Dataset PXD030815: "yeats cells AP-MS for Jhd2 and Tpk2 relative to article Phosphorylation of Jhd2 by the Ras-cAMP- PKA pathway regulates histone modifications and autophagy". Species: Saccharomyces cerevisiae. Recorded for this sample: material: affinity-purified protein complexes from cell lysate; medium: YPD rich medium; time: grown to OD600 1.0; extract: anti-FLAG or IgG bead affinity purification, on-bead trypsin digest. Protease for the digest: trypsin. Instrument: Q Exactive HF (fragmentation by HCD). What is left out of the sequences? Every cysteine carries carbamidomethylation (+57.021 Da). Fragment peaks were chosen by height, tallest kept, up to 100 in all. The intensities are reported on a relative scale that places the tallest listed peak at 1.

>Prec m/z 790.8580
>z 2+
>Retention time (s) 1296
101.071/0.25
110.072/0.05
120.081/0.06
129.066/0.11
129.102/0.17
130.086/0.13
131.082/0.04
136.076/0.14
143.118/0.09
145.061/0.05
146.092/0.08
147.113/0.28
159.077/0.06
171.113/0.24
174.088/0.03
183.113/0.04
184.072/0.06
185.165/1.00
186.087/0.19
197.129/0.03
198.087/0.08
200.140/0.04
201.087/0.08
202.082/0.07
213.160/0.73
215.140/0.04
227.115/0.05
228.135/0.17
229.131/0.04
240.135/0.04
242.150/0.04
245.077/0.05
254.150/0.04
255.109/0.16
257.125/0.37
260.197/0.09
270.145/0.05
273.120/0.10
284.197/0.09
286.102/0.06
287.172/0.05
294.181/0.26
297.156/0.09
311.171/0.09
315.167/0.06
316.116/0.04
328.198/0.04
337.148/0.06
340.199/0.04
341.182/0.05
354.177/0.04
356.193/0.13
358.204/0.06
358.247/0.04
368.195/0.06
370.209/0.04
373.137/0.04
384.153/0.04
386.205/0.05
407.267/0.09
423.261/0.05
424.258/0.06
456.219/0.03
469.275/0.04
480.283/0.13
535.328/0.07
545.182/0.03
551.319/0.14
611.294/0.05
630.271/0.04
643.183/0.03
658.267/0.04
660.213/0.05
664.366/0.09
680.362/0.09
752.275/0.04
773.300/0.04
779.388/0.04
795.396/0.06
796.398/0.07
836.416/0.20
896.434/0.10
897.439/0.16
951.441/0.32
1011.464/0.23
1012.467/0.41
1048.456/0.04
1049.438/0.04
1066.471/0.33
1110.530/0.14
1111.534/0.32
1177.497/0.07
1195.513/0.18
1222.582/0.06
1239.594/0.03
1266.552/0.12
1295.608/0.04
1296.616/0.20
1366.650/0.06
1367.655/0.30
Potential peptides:
- LGGSAEDN[+0.9840]GDEQIFK [99%]
PTMs: deamidation on N8; Chemical formula: C66H101N17O28; Precursor mass error: +0.8 ppm; Explained intensity: 35%; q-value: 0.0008; Species: Saccharomyces cerevisiae; Neutral mass: 1579.701 Da; Order not shown by the fragments: L1-G2
Interpreted peaks: 101.071 is immonium Q, 120.081 is immonium F, 129.102 is y(1)-H2O, 130.086 is y(1)-NH3, 143.118 is a(2), 147.113 is y(1), 171.113 is b(2), 184.072 is int. GGS-H2O, 200.140 is a(3), 202.082 is int. GGS, 228.135 is b(3), 273.120 is int. GGSA, 287.172 is a(4), 294.181 is y(2), 297.156 is b(4)-H2O, 315.167 is b(4), 316.116 is int. AED, 368.195 is b(5)-H2O, 373.137 is int. DEQ, 386.205 is b(5), 407.267 is y(3), 535.328 is y(4), 630.271 is b(7), 664.366 is y(5), 779.388 is y(6), 836.416 is y(7), 951.441 is y(8), 1048.456 is y(9)-H2O, 1049.438 is y(9)-NH3, 1066.471 is y(9), 1177.497 is y(10)-H2O, 1195.513 is y(10), 1266.552 is y(11)